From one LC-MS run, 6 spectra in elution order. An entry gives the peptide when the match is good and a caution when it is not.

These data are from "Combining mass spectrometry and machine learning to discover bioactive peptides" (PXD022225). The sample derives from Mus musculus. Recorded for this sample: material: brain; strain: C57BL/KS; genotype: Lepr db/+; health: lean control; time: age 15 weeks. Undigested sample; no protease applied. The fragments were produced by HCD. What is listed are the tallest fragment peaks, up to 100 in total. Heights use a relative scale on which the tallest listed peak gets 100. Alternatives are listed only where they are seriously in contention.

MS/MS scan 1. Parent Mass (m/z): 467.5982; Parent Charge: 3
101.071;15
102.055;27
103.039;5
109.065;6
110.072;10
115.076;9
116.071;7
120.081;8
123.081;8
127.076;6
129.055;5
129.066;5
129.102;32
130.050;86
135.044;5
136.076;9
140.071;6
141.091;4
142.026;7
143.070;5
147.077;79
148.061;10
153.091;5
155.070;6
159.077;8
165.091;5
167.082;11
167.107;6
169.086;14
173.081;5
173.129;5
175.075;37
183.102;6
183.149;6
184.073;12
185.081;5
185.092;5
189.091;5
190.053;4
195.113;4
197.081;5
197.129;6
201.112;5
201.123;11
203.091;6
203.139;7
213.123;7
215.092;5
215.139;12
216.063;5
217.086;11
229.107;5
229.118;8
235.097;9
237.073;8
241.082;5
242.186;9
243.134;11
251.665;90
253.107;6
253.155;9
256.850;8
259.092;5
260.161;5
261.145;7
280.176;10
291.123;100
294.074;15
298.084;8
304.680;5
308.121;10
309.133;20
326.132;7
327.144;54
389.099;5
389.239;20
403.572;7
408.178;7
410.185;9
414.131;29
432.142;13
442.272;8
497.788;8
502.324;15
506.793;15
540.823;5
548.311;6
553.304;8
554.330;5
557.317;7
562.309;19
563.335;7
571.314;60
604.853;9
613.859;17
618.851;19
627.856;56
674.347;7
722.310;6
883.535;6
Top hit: no confident match

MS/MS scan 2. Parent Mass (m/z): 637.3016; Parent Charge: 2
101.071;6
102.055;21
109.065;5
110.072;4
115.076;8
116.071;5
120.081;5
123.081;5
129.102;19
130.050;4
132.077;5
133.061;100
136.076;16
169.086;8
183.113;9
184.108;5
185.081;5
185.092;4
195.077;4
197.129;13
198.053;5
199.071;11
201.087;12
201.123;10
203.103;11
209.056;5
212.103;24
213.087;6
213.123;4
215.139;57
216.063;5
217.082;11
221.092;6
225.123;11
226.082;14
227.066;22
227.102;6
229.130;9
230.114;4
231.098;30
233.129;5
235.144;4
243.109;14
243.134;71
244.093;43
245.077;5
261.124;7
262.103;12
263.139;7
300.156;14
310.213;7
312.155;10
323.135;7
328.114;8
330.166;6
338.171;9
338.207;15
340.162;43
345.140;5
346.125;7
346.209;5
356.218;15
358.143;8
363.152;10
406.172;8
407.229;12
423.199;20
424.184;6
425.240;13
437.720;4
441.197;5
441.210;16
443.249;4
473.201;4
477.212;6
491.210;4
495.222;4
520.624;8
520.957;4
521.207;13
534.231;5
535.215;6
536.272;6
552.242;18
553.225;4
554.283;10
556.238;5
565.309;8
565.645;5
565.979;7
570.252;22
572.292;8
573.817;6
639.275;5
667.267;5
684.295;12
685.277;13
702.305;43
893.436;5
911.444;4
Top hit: ELLSEPNQTEN (firm)
Mods: none | Theoretical neutral mass: 1272.5834 Da | Source protein: Somatostatin (Sst, P60041) | Protein positions: 55-65
Peak annotations: y1 at 133.061, y2 at 262.103, y3 at 363.152, y4 at 491.210, y6 at 702.305, b2 at 243.134, b3 at 356.218, b4 at 443.249, b5 at 572.292, b8 at 911.444, y2-H2O at 244.093, y2-NH3 at 245.077, y3-H2O at 345.140, y3-NH3 at 346.125, y4-H2O at 473.201, y6-H2O at 684.295, y6-NH3 at 685.277, b2-H2O at 225.123, b3-H2O at 338.207, b4-H2O at 425.240, b5-H2O at 554.283, b8-H2O at 893.436, a1 at 102.055, a2 at 215.139, LS-H2O internal at 183.113, PN-CO internal at 184.108, SE-H2O internal at 199.071, LS internal at 201.123, TE-CO internal at 203.103, PN internal at 212.103, TE-H2O internal at 213.087, SE internal at 217.082, EP internal at 227.102, QT internal at 230.114, TE internal at 231.098, NQ internal at 243.109, LSE-H2O internal at 312.155, LSE internal at 330.166, PNQ internal at 340.162, PNQT internal at 441.210, PNQTE internal at 570.252, imm(Q) at 101.071

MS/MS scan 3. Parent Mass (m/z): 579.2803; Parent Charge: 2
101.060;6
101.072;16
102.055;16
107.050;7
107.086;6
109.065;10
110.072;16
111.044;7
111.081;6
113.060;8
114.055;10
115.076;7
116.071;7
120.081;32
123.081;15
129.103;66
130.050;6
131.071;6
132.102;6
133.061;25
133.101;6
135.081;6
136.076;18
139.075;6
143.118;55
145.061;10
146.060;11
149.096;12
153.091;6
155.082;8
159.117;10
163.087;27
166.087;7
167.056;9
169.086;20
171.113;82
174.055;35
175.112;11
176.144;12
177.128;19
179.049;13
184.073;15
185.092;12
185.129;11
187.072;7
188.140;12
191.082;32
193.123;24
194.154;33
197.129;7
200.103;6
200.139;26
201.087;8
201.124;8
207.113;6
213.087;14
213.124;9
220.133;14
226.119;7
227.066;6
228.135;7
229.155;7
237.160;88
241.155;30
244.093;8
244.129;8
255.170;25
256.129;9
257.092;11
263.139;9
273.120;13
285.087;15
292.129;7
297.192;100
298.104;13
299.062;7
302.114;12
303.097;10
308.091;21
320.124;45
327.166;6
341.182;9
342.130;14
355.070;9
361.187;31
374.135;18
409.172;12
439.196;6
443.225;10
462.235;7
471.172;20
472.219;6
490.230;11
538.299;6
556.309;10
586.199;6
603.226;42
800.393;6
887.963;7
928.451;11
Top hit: unidentified

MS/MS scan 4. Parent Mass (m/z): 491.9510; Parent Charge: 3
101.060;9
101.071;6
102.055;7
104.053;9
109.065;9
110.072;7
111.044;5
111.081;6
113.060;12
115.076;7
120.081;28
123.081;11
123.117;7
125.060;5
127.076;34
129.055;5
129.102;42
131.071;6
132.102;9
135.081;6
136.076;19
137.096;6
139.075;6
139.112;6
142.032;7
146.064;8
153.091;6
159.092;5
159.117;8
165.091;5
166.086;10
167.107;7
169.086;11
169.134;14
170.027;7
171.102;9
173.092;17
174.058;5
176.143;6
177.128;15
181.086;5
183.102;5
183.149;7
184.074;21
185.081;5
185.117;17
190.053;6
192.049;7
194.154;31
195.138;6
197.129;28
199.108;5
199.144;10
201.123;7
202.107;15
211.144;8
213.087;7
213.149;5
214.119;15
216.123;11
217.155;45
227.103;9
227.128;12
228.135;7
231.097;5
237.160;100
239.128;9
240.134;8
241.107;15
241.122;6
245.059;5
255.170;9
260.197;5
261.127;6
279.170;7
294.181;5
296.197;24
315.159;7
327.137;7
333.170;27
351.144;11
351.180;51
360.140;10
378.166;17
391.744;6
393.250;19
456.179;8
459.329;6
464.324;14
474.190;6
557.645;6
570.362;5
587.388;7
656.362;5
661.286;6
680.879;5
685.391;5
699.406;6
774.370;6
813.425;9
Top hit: VPPVDLGEPPVGGKL (fair)
Peak annotations: y1 at 132.102, y2 at 260.197, y5^2+ at 237.160, y6 at 570.362, b2 at 197.129, b3 at 294.181, b4 at 393.250, a2 at 169.134, imm(E) at 102.055

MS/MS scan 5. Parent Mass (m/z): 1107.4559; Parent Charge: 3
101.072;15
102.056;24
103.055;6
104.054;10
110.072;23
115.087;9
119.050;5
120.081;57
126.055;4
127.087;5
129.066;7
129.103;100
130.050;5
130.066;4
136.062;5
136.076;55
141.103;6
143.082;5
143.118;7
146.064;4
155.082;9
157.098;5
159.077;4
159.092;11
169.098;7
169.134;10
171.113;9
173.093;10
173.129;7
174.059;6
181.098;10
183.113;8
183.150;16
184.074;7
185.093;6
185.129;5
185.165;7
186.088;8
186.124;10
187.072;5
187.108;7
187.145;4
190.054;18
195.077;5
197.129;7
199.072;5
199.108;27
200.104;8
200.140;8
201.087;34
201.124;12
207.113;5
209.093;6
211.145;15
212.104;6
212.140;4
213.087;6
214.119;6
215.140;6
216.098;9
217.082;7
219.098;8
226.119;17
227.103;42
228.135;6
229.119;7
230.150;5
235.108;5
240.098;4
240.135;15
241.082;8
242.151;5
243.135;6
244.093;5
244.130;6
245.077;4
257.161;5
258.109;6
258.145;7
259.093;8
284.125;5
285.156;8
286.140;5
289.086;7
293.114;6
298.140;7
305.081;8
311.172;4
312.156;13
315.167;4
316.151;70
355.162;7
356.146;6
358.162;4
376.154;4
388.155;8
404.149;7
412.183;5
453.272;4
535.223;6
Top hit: no reliable match

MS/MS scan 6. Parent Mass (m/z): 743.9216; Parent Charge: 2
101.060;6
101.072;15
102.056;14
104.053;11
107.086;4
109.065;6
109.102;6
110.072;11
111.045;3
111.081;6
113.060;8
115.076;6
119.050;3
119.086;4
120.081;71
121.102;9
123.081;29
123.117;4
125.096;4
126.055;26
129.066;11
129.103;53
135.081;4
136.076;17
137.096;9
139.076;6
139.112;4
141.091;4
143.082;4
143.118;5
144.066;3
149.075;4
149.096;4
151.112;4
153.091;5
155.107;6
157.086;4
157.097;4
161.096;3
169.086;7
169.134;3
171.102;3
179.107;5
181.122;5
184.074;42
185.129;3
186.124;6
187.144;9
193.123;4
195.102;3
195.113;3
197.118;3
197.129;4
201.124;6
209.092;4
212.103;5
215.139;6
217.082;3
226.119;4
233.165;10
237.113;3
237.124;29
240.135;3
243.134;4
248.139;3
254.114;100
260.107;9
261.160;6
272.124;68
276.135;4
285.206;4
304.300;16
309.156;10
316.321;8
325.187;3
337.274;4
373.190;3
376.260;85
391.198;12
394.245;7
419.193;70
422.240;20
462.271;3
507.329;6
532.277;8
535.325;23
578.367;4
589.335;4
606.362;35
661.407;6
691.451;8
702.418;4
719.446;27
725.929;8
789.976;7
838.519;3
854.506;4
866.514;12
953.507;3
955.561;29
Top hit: [Acetyl]-TQFLPPNLLALFA (tentative)
Peak annotations: y2 at 237.124, y9 at 955.561, b1 at 144.066, b2 at 272.124, b3 at 419.193, b4 at 532.277, b8 at 953.507, b2-H2O at 254.114, a3 at 391.198, PPN internal at 309.156, PNL internal at 325.187, LPPN internal at 422.240, PPNLL internal at 535.325, PPNLLA internal at 606.362, imm(Q) at 101.072, imm(F) at 120.081